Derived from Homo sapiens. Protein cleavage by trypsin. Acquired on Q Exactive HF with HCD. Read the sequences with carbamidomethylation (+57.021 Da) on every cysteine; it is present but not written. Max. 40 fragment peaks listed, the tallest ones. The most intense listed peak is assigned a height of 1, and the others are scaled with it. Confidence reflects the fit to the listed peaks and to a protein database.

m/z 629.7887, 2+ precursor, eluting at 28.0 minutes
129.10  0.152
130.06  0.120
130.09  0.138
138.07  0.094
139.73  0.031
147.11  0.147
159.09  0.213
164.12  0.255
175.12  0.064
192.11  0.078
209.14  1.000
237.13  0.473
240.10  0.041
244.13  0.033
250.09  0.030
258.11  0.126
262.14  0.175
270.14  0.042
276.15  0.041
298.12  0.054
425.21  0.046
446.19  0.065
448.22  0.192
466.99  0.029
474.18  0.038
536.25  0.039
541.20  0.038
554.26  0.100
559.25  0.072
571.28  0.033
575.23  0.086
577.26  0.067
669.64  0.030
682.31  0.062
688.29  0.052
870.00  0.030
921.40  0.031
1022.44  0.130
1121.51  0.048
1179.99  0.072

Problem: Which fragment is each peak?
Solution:
| m/z | ion |
|---|---|
| 129.10 | y1-H2O |
| 130.09 | y1-NH3 |
| 147.11 | y1 |
| 159.09 | W immonium |
| 209.14 | a2 |
| 237.13 | b2 |
| 240.10 | EQ-H2O internal |
| 244.13 | y2-H2O |
| 258.11 | EQ internal |
| 262.14 | y2 |
| 425.21 | b4 |
| 446.19 | TSEQ internal |
| 448.22 | y3 |
| 474.18 | SEQE internal |
| 536.25 | b5-H2O |
| 554.26 | b5 |
| 559.25 | y4-H2O |
| 577.26 | y4 |
| 682.31 | b6 |
| 688.29 | y5-NH3 |
| 921.40 | y7 |
| 1022.44 | y8 |
| 1121.51 | y9 |

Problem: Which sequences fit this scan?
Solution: HVTSEQEWDK
Probability: 99%